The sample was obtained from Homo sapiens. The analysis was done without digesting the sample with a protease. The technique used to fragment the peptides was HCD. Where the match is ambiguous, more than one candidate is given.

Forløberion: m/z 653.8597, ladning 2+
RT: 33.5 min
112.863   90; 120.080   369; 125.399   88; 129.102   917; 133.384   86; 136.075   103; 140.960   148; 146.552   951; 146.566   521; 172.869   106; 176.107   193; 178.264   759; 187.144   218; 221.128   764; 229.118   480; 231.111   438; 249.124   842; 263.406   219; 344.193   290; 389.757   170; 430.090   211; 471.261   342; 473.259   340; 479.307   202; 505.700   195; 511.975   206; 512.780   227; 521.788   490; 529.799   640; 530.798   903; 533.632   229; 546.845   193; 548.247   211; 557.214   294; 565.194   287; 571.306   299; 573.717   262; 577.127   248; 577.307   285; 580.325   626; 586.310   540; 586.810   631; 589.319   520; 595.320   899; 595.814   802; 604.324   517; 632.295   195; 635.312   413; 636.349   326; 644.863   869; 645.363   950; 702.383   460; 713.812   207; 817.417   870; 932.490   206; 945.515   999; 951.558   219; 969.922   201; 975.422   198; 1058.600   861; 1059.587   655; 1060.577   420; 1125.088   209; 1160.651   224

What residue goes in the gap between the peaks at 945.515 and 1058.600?
A residue mass of 113.084, that of leucine or isoleucine (L/I), matches the observed gap of 113.085.

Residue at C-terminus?
Valine, symbol V.

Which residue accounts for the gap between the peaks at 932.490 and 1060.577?
A residue mass of 128.095, that of lysine (K), matches the observed gap of 128.087.

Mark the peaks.
m/z 120.080: imm(F)
m/z 221.128: a2
m/z 229.118: y2-H2O
m/z 231.111: b2-H2O
m/z 249.124: b2
m/z 344.193: b3-H2O
m/z 473.259: y8^2
m/z 521.788: b9-H2O^2
m/z 529.799: y9^2
m/z 530.798: b9^2
m/z 580.325: y10^2
m/z 586.310: b10-H2O^2
m/z 586.810: b10-NH3^2
m/z 595.320: b10^2
m/z 644.863: parent-H2O^2
m/z 645.363: parent-H2O^2 isotope
m/z 702.383: y6
m/z 817.417: y7
m/z 932.490: b8
m/z 945.515: y8
m/z 1058.600: y9
m/z 1060.577: b9

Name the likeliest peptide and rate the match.
FTIKDRNGKEV (0.99)

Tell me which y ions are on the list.
y6, y7, y8, y9 and y10.

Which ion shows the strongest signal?
m/z 945.515, ion y8, the last 8 residues (KDRNGKEV), charge 1+.